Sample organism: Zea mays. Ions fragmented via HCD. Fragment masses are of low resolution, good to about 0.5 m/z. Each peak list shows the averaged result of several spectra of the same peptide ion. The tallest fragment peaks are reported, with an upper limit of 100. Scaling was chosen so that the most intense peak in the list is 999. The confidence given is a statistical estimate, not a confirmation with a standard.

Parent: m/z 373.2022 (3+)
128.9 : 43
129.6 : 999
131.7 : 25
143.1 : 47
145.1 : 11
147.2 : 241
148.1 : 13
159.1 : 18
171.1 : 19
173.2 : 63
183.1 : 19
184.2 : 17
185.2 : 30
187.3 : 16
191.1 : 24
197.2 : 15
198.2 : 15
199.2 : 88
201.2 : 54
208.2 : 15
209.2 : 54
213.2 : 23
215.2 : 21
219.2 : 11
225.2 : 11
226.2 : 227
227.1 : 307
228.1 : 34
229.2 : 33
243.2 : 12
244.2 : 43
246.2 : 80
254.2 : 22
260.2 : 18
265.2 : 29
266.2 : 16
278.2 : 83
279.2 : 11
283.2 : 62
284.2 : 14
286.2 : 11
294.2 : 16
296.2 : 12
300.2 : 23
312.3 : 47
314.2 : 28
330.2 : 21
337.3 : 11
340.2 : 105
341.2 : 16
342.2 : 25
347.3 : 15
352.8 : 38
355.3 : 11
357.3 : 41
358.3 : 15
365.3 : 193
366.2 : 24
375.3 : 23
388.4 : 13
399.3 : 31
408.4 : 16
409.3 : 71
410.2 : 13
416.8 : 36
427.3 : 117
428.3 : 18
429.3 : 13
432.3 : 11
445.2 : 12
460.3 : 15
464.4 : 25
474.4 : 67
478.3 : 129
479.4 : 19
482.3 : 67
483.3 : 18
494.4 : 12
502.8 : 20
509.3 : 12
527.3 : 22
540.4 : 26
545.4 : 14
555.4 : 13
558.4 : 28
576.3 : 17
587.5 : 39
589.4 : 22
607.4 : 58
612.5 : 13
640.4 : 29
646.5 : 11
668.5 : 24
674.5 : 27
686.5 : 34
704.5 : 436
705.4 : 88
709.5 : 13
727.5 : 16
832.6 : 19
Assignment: LGDKPEISMK
Estimated confidence: confident
Competing matches: n/a
Modified residues: none
Elemental formula: C48H84N12O16S
Monoisotopic mass: 1116.5849 Da
Intensity explained: 28%
Order taken from the database: none
Explained peaks: 147.2 [y1], 278.2 [y2], 352.8 [y6++], 365.3 [y3], 366.2 [y3 isotope], 416.8 [y7++], 474.4 [y8++], 478.3 [y4], 479.4 [y4 isotope], 502.8 [y9++], 589.4 [y5-H2O], 607.4 [y5], 640.4 [b6], 704.5 [y6], 705.4 [y6 isotope]